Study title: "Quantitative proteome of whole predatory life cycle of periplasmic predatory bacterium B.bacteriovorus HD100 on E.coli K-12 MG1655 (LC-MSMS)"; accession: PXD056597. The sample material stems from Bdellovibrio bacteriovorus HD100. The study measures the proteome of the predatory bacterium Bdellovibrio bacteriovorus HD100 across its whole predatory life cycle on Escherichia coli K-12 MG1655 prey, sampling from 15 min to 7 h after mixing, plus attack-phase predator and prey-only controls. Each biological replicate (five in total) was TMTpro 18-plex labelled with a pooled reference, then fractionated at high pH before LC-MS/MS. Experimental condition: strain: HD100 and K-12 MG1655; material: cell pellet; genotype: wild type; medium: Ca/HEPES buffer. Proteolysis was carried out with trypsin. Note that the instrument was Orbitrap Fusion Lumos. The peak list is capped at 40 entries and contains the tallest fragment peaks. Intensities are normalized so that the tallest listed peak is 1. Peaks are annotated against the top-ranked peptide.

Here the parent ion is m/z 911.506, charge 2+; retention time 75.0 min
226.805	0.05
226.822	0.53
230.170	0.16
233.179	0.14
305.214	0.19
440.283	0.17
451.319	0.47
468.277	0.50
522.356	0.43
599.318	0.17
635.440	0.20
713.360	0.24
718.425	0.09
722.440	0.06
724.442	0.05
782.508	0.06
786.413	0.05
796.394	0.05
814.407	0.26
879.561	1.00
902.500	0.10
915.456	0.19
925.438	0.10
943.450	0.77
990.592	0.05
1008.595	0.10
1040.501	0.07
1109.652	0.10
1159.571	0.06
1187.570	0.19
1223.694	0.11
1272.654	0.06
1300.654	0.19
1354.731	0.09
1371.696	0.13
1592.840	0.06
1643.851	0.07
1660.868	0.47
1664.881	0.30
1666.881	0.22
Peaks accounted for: 451.32 = y_1 +K(tmtpro) | 522.36 = y_2 +A | 635.44 = y_3 +L | 782.51 = y_4 +F | 879.56 = y_5 +P | 440.28 = y_5++ | 1008.60 = y_6 +E | 1109.65 = y_7 +T | 1223.69 = y_8 +N | 1354.73 = y_9 +M | 468.28 = b_1 +(tmtpro)-Y | 599.32 = b_2 +M | 713.36 = b_3 +N | 814.41 = b_4 +T | 943.45 = b_5 +E | 1040.50 = b_6 +P | 1187.57 = b_7 +F | 1300.65 = b_8 +L | 1371.70 = b_9 +A | 990.59 = y_6-H2O | 796.39 = b_4-H2O | 925.44 = b_5-H2O | 786.41 = a_4 | 915.46 = a_5 | 1159.57 = a_7 | 1272.65 = a_8 | 902.50 = precursor-H2O++ | 305.21 = whole tag
Best match: (tmtpro)-YMNTEPFLAK(tmtpro) - 99%
Monoisotopic mass: 1820.9992 Da | Matched intensity: 74% | Bonds covered: 9 of 9 | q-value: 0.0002 | Protein: Isocitrate dehydrogenase [NADP] (icdA, Q6MH39) | Position in protein: 389-398 | Protein's organism: Bdellovibrio bacteriovorus | Observed mass: 1820.997 Da | Residues the ladder does not order: none